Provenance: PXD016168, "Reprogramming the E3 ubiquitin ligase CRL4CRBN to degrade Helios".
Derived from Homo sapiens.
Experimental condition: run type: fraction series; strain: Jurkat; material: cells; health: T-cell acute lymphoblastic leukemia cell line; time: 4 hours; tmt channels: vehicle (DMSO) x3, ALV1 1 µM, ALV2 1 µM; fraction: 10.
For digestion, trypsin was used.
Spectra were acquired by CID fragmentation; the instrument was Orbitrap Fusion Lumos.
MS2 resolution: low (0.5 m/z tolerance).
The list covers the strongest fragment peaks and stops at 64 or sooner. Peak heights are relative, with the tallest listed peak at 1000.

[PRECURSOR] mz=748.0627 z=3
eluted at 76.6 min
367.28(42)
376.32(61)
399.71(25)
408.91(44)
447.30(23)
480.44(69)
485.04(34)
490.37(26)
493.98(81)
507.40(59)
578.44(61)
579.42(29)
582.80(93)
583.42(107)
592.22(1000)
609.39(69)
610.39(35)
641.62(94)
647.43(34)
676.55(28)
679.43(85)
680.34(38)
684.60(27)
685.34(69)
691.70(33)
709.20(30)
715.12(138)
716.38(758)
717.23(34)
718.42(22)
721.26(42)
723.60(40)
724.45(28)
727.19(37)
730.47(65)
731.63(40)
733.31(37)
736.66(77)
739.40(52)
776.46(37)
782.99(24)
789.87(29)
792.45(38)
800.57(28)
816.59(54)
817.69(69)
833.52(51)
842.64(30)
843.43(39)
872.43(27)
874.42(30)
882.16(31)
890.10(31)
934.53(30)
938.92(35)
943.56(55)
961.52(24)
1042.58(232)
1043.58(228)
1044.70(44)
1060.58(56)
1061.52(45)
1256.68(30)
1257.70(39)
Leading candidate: (+229.16)-HLEGGC(+47.98)SVPVAVHTAMK(+229.16), fairly high, 85%; else something else, very low, 15%
Modified residues: a TMT 6/10/11-plex tag on the N-terminus, trioxidation on C6 and a TMT 6/10/11-plex tag on K17 | Backbone bonds with an ion: 13 of 16 | Protein match: Porphobilinogen deaminase (HMBS, P08397) | Protein's organism: Homo sapiens
What each peak is: b1 = 367.28, y1 = 376.32, b2 = 480.44, y2-NH3 = 490.37, y7^2 = 493.98, y2 = 507.40, y3 = 578.44, y9^2 = 592.22, b3 = 609.39, b3 M+1 = 610.39, y10^2 = 641.62, y4 = 679.43, y4 M+1 = 680.34, b5 = 723.60, y5 = 816.59, y14^2 = 817.69, b6 = 874.42, y15^2 = 882.16, b7 = 961.52, b8-H2O = 1042.58, b8 = 1060.58, b8 M+1 = 1061.52, b10 = 1256.68